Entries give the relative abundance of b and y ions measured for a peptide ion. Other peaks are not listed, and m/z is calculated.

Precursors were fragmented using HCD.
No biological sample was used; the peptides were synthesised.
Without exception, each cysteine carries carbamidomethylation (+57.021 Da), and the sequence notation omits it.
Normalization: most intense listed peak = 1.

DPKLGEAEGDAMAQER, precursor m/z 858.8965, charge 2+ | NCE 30
175.119, Intensität 0.014 "y(1)"
213.087, Intensität 0.016 "b(2)"
341.182, Intensität 0.051 "b(3)"
454.266, Intensität 0.067 "b(4)"
503.257, Intensität 0.012 "y(4)"
640.330, Intensität 0.014 "b(6)"
705.335, Intensität 0.071 "y(6)"
711.367, Intensität 0.013 "b(7)"
752.857, Intensität 0.094 "y(14) 2+"
801.383, Intensität 1.000 "y(15) 2+"
820.362, Intensität 0.010 "y(7)"
877.383, Intensität 0.082 "y(8)"
897.431, Intensität 0.018 "b(9)"
1006.426, Intensität 0.053 "y(9)"
1012.458, Intensität 0.009 "b(10)"
1077.463, Intensität 0.103 "y(10)"
1206.505, Intensität 0.030 "y(11)"
1263.527, Intensität 0.192 "y(12)"
1376.611, Intensität 0.103 "y(13)"

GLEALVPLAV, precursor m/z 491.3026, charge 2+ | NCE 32
118.086, Intensität 0.644 "y(1)"
171.113, Intensität 0.505 "b(2)"
189.123, Intensität 0.736 "y(2)"
300.155, Intensität 0.241 "b(3)"
371.193, Intensität 0.442 "b(4)"
399.260, Intensität 1.000 "y(4)"
484.277, Intensität 0.481 "b(5)"
498.329, Intensität 0.212 "y(5)"
583.345, Intensität 0.542 "b(6)"

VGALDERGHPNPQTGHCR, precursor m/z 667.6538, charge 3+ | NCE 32
157.097, Intensität 0.188 "b(2)"
175.119, Intensität 0.269 "y(1)"
228.134, Intensität 0.121 "b(3)"
428.198, Intensität 0.478 "y(7) 2+"
468.238, Intensität 0.210 "b(9) 2+"
529.230, Intensität 0.080 "y(4)"
533.746, Intensität 0.340 "y(9) 2+"
573.786, Intensität 0.547 "b(11) 2+"
585.288, Intensität 0.109 "b(6)"
630.278, Intensität 0.289 "y(5)"
758.336, Intensität 0.148 "y(6)"
773.358, Intensität 0.173 "y(13) 2+"
830.872, Intensität 0.157 "y(14) 2+"
855.389, Intensität 1.000 "y(7)"
887.414, Intensität 0.094 "y(15) 2+"
935.469, Intensität 0.765 "b(9)"
951.443, Intensität 0.178 "y(17) 2+"
969.432, Intensität 0.084 "y(8)"
1066.485, Intensität 0.125 "y(9)"
1146.565, Intensität 0.189 "b(11)"

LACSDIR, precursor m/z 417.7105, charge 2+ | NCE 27
175.119, Intensität 0.071 "y(1)"
185.128, Intensität 0.269 "b(2)"
288.203, Intensität 0.490 "y(2)"
325.650, Intensität 0.194 "y(5) 2+"
345.159, Intensität 0.046 "b(3)"
361.169, Intensität 0.031 "y(6) 2+"
403.230, Intensität 0.072 "y(3)"
490.262, Intensität 0.232 "y(4)"
547.218, Intensität 0.015 "b(5)"
650.293, Intensität 1.000 "y(5)"
721.330, Intensität 0.502 "y(6)"

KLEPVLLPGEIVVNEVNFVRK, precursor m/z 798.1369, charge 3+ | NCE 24
147.113, Intensität 0.028 "y(1)"
242.186, Intensität 0.119 "b(2)"
303.214, Intensität 0.062 "y(2)"
332.200, Intensität 0.008 "y(5) 2+"
371.229, Intensität 0.558 "b(3)"
381.735, Intensität 0.026 "y(6) 2+"
397.263, Intensität 0.011 "b(7) 2+"
402.282, Intensität 0.032 "y(3)"
446.256, Intensität 0.020 "y(7) 2+"
468.282, Intensität 0.019 "b(4)"
503.277, Intensität 0.081 "y(8) 2+"
538.821, Intensität 0.122 "b(10) 2+"
549.351, Intensität 0.035 "y(4)"
552.812, Intensität 0.141 "y(9) 2+"
567.350, Intensität 0.043 "b(5)"
595.363, Intensität 0.218 "b(11) 2+"
602.346, Intensität 0.074 "y(10) 2+"
644.897, Intensität 0.185 "b(12) 2+"
658.888, Intensität 0.056 "y(11) 2+"
663.394, Intensität 0.119 "y(5)"
680.434, Intensität 0.121 "b(6)"
694.432, Intensität 0.077 "b(13) 2+"
751.453, Intensität 0.028 "b(14) 2+"
762.462, Intensität 0.127 "y(6)"
793.518, Intensität 0.318 "b(7)"
800.446, Intensität 0.596 "y(14) 2+"
815.974, Intensität 0.103 "b(15) 2+"
856.988, Intensität 0.201 "y(15) 2+"
865.509, Intensität 0.029 "b(16) 2+"
891.505, Intensität 0.071 "y(7)"
913.530, Intensität 0.116 "y(16) 2+"
947.592, Intensität 0.012 "b(9)"
963.065, Intensität 0.031 "y(17) 2+"
996.064, Intensität 0.024 "b(18) 2+"
1005.548, Intensität 0.239 "y(8)"
1011.591, Intensität 1.000 "y(18) 2+"
1076.112, Intensität 0.301 "y(19) 2+"
1076.635, Intensität 0.438 "b(10)"
1104.616, Intensität 0.171 "y(9)"
1123.649, Intensität 0.040 "b(20) 2+"
1132.654, Intensität 0.227 "y(20) 2+"
1189.719, Intensität 0.141 "b(11)"
1203.684, Intensität 0.057 "y(10)"
1288.787, Intensität 0.089 "b(12)"
1316.769, Intensität 0.015 "y(11)"
1387.856, Intensität 0.025 "b(13)"
1599.885, Intensität 0.088 "y(14)"

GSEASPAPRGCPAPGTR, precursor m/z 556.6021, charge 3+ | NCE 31
145.061, Intensität 0.047 "b(2)"
175.119, Intensität 0.004 "y(1)"
215.624, Intensität 0.004 "y(4) 2+"
274.103, Intensität 0.046 "b(3)"
299.669, Intensität 0.004 "y(6) 2+"
345.140, Intensität 0.029 "b(4)"
430.241, Intensität 0.059 "y(4)"
432.173, Intensität 0.032 "b(5)"
486.246, Intensität 0.003 "y(9) 2+"
534.772, Intensität 0.066 "y(10) 2+"
570.291, Intensität 0.042 "y(11) 2+"
598.331, Intensität 0.029 "y(6)"
618.817, Intensität 1.000 "y(12) 2+"
662.333, Intensität 0.472 "y(13) 2+"
697.852, Intensität 0.378 "y(14) 2+"
762.373, Intensität 0.096 "y(15) 2+"
815.383, Intensität 0.011 "y(8)"

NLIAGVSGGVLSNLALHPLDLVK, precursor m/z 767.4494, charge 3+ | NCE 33
147.113, Intensität 0.119 "y(1)"
228.134, Intensität 1.000 "b(2)"
246.181, Intensität 0.058 "y(2)"
341.218, Intensität 0.776 "b(3)"
359.265, Intensität 0.088 "y(3)"
412.255, Intensität 0.090 "b(4)"
469.277, Intensität 0.058 "b(5)"
474.292, Intensität 0.078 "y(4)"
655.377, Intensität 0.037 "b(7)"
660.388, Intensität 0.048 "y(12) 2+"
684.429, Intensität 0.689 "y(6)"
716.930, Intensität 0.108 "y(13) 2+"
766.464, Intensität 0.048 "y(14) 2+"
794.975, Intensität 0.072 "y(15) 2+"
821.488, Intensität 0.308 "y(7)"
823.485, Intensität 0.206 "y(16) 2+"
867.001, Intensität 0.384 "y(17) 2+"
916.536, Intensität 0.069 "y(18) 2+"
934.572, Intensität 0.160 "y(8)"
945.046, Intensität 0.258 "y(19) 2+"
980.565, Intensität 0.396 "y(20) 2+"
981.573, Intensität 0.129 "b(11)"
1005.609, Intensität 0.274 "y(9)"
1037.107, Intensität 0.143 "y(21) 2+"
1118.693, Intensität 0.080 "y(10)"
1232.736, Intensität 0.116 "y(11)"
1319.768, Intensität 0.300 "y(12)"
1432.852, Intensität 0.258 "y(13)"
1531.921, Intensität 0.038 "y(14)"

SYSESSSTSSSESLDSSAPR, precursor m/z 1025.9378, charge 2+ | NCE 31
251.103, Intensität 0.445 "b(2)"
272.172, Intensität 0.567 "y(2)"
338.135, Intensität 0.251 "b(3)"
343.209, Intensität 0.182 "y(3)"
467.177, Intensität 0.120 "b(4)"
517.273, Intensität 0.969 "y(5)"
632.300, Intensität 0.519 "y(6)"
745.384, Intensität 0.168 "y(7)"
832.416, Intensität 0.673 "y(8)"
961.458, Intensität 0.275 "y(9)"
1048.491, Intensität 0.678 "y(10)"
1135.523, Intensität 0.644 "y(11)"
1222.555, Intensität 1.000 "y(12)"
1323.602, Intensität 0.723 "y(13)"
1410.634, Intensität 0.605 "y(14)"
1497.666, Intensität 0.542 "y(15)"
1584.698, Intensität 0.468 "y(16)"

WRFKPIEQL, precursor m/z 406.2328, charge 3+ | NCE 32
132.102, Intensität 0.681 "y(1)"
309.679, Intensität 0.054 "b(4) 2+"
343.188, Intensität 0.353 "b(2)"
358.206, Intensität 0.405 "b(5) 2+"
414.748, Intensität 0.882 "b(6) 2+"
479.269, Intensität 0.169 "b(7) 2+"
490.256, Intensität 0.298 "b(3)"
543.298, Intensität 0.134 "b(8) 2+"
618.351, Intensität 1.000 "b(4)"
828.488, Intensität 0.137 "b(6)"
957.531, Intensität 0.054 "b(7)"

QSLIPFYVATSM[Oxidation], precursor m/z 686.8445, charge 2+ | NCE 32
166.053, Intensität 1.000 "y(1)"
216.098, Intensität 0.321 "b(2)"
253.085, Intensität 0.993 "y(2)"
329.182, Intensität 0.667 "b(3)"
354.133, Intensität 0.311 "y(3)"
425.170, Intensität 0.184 "y(4)"
442.266, Intensität 0.175 "b(4)"
524.238, Intensität 0.105 "y(5)"
686.387, Intensität 0.152 "b(6)"
849.451, Intensität 0.134 "b(7)"
931.423, Intensität 0.239 "y(8)"

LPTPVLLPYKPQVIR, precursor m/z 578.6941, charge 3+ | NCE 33
175.119, Intensität 0.058 "y(1)"
211.144, Intensität 0.233 "b(2)"
288.203, Intensität 0.014 "y(2)"
306.695, Intensität 0.155 "y(5) 2+"
312.192, Intensität 0.133 "b(3)"
370.742, Intensität 0.052 "y(6) 2+"
387.271, Intensität 0.021 "y(3)"
452.274, Intensität 0.013 "y(7) 2+"
500.801, Intensität 0.654 "y(8) 2+"
508.313, Intensität 0.066 "b(5)"
515.330, Intensität 0.037 "y(4)"
557.343, Intensität 0.281 "y(9) 2+"
612.383, Intensität 0.561 "y(5)"
613.885, Intensität 0.272 "y(10) 2+"
621.397, Intensität 0.096 "b(6)"
663.419, Intensität 0.118 "y(11) 2+"
711.945, Intensität 1.000 "y(12) 2+"
734.481, Intensität 0.037 "b(7)"
740.478, Intensität 0.094 "y(6)"
762.469, Intensität 0.264 "y(13) 2+"
810.995, Intensität 0.099 "y(14) 2+"
903.541, Intensität 0.059 "y(7)"
994.597, Intensität 0.016 "b(9)"
1000.594, Intensität 0.870 "y(8)"
1113.678, Intensität 0.117 "y(9)"
1226.762, Intensität 0.068 "y(10)"
1325.830, Intensität 0.010 "y(11)"
1422.883, Intensität 0.008 "y(12)"

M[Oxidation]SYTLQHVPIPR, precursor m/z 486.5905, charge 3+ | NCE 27
175.119, Intensität 0.019 "y(1)"
235.075, Intensität 0.069 "b(2)"
241.658, Intensität 0.047 "y(4) 2+"
272.172, Intensität 0.062 "y(2)"
291.192, Intensität 0.012 "y(5) 2+"
359.722, Intensität 0.051 "y(6) 2+"
385.256, Intensität 0.010 "y(3)"
398.138, Intensität 0.031 "b(3)"
423.751, Intensität 0.026 "y(7) 2+"
439.197, Intensität 0.142 "b(7) 2+"
480.293, Intensität 0.070 "y(8) 2+"
482.309, Intensität 1.000 "y(4)"
488.731, Intensität 0.020 "b(8) 2+"
499.186, Intensität 0.013 "b(4)"
530.817, Intensität 0.159 "y(9) 2+"
581.377, Intensität 0.103 "y(5)"
612.348, Intensität 0.143 "y(10) 2+"
655.864, Intensität 0.111 "y(11) 2+"
718.436, Intensität 0.080 "y(6)"
740.328, Intensität 0.036 "b(6)"
846.494, Intensität 0.021 "y(7)"
877.387, Intensität 0.022 "b(7)"
959.578, Intensität 0.005 "y(8)"
976.456, Intensität 0.003 "b(8)"
1060.626, Intensität 0.003 "y(9)"

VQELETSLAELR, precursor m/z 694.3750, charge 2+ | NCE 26
175.119, Intensität 0.058 "y(1)"
228.134, Intensität 0.797 "b(2)"
288.203, Intensität 0.113 "y(2)"
357.177, Intensität 0.469 "b(3)"
395.227, Intensität 0.004 "y(7) 2+"
417.246, Intensität 0.086 "y(3)"
470.261, Intensität 0.113 "b(4)"
488.283, Intensität 0.178 "y(4)"
516.290, Intensität 0.006 "y(9) 2+"
599.304, Intensität 0.063 "b(5)"
601.367, Intensität 0.115 "y(5)"
644.841, Intensität 0.081 "y(11) 2+"
688.399, Intensität 0.232 "y(6)"
700.351, Intensität 0.027 "b(6)"
789.446, Intensität 0.494 "y(7)"
900.467, Intensität 0.045 "b(8)"
918.489, Intensität 0.564 "y(8)"
971.504, Intensität 0.021 "b(9)"
1031.573, Intensität 0.468 "y(9)"
1100.547, Intensität 0.007 "b(10)"
1160.616, Intensität 1.000 "y(10)"
1288.674, Intensität 0.008 "y(11)"